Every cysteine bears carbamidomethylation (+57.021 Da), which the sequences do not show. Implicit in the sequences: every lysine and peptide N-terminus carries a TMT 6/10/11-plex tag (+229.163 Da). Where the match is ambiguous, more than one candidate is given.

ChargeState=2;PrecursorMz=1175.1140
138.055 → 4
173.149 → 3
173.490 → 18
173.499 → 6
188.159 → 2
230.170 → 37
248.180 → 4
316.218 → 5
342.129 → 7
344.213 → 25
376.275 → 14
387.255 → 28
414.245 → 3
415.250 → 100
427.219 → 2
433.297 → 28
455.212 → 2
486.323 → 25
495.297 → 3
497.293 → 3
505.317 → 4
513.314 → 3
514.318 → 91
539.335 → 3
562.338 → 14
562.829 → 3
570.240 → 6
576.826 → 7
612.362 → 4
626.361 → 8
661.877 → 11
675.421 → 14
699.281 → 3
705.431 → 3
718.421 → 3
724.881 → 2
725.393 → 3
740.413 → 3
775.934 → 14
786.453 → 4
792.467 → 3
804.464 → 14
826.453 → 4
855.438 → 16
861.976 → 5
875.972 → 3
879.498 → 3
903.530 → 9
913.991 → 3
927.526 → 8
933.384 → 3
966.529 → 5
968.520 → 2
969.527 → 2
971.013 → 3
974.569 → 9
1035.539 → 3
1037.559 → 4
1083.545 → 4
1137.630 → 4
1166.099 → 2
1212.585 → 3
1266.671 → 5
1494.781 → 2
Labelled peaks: 376.275 [y1 +K]; 433.297 [y2 +G]; 562.338 [y3 +E]; 675.421 [y4 +I]; 804.464 [y5 +E]; 903.530 [y6 +V]; 974.569 [y7 +A]; 1137.630 [y8 +Y]; 1266.671 [y9 +E]; 1494.781 [y11 +ID]; 344.213 [b1 +N]; 415.250 [b2 +A]; 514.318 [b3 +V]; 740.413 [b5 +PE]; 855.438 [b6 +D]; 968.520 [b7 +I]; 1083.545 [b8 +D]; 1212.585 [b9 +E]; 786.453 [y5-H2O]; 497.293 [b3-NH3]; 316.218 [a1]; 387.255 [a2]; 486.323 [a3]; 1166.099 [precursor-H2O²⁺]; 342.129 [internal PED]; 455.212 [internal PEDI]; 570.240 [internal PEDID]; 699.281 [internal PEDIDE]; 230.170 [cleaved tag]; 969.527 [b7 isotope]
Leading candidate: NAVPEDIDEYAVEIEGK, probability 0.99
Elemental formula: C98[13C]8H167N21[15N]2O36
Calculated mass: 2348.2153 Da
Precursor mass error: -0.8 ppm
Share of listed intensity explained: 75%
Precursor neutral mass: 2348.213 Da

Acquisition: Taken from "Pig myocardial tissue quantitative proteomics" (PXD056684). Sample source (organism): Sus scrofa domesticus. Sample conditions: strain: Large White; material: myocardial tissue. The enzyme used for digestion was trypsin. Which instrument and fragmentation? Orbitrap Fusion and HCD.